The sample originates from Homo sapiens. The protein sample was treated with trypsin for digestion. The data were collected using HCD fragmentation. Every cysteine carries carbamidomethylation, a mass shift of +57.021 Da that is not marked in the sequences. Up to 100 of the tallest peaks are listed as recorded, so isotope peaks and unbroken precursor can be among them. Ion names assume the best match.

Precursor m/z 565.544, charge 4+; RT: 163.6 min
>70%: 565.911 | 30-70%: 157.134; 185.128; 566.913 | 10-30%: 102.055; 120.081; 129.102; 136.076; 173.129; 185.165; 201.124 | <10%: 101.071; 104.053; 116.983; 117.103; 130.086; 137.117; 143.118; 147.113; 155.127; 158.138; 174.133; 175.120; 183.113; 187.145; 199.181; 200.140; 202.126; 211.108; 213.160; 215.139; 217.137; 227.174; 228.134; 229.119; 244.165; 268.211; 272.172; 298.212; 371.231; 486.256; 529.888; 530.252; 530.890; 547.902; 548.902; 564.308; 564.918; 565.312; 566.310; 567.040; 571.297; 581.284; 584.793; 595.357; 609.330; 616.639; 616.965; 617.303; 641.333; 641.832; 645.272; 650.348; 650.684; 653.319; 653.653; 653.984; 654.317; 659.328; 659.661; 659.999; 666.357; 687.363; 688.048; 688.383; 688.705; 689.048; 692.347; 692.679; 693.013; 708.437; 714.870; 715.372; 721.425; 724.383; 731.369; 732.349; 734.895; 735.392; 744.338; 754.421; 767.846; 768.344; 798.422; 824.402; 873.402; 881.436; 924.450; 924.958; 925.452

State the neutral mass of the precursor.
Evaluating 4 × (m/z − 1.00728) gives 2258.147 Da.

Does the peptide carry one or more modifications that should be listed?
Affirmative: oxidation on M17.

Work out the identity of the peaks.
imm Q 101.071
imm E 102.055
imm M 104.053
imm F 120.081
a2 157.134
a2+i 158.138
y1 175.120
b2 185.128
int(LLA) 298.212
y4 530.252
y5-CH4SO 581.284
b6-NH3 595.357
y16^3 616.639
y5 645.272
y17^3 659.328
y17^3+i 659.661
y17^3+2i 659.999
y18^3 692.347
y18^3+i 692.679
y18^3+2i 693.013
b7-NH3 708.437
y6 744.338
y13^2 767.846
y13^2+i 768.344
y14^2 824.402
y7 873.402
y16^2 924.450
y16^2+i 924.958
y16^2+2i 925.452

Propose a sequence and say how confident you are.
ALVQSLLAKEAFDEVDM(+15.99)AHR
Confidence: very strong
Other contenders: none